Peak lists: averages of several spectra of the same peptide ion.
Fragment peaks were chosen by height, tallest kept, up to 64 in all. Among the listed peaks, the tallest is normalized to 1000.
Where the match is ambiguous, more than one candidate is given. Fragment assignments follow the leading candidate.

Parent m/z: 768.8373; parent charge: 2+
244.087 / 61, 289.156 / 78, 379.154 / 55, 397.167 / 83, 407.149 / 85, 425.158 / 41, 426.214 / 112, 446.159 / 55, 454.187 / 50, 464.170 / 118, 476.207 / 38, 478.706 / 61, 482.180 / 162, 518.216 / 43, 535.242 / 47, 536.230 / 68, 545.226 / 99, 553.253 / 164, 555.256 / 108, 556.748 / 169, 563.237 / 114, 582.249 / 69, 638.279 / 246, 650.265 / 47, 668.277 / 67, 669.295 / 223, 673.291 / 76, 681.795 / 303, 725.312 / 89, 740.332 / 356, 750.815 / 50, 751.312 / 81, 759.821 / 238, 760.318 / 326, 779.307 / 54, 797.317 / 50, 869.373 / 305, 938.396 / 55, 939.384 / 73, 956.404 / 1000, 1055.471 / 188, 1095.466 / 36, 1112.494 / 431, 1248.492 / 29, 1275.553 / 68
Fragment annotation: {"y2": 289.156, "y3": 426.214, "y4": 555.256, "y5": 669.295, "y6": 740.332, "y7": 869.373, "y8": 956.404, "y8++": 478.706, "y9": 1055.471, "y10": 1112.494, "y10++": 556.748, "y11": 1275.553, "y11++": 638.279, "y13++": 725.312, "b4": 425.158, "b5": 482.180, "b7": 668.277, "b8": 797.317, "b12": 1248.492, "y8-H2O": 938.396, "y8-NH3": 939.384, "y10-NH3": 1095.466, "b3-H2O": 244.087, "b4-H2O": 407.149, "b5-H2O": 464.170, "b6-H2O": 563.237, "b7-H2O": 650.265, "b8-H2O": 779.307, "a4": 397.167, "a5": 454.187, "p-H2O++": 759.821, "p-NH3++": 760.318}
Top hit: SSSYGVSEANEHNR
Posterior probability: 99%
Calculated mass: 1535.6601 Da | Matched intensity: 82%

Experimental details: Taxon: Zea mays. The data were collected using CID fragmentation.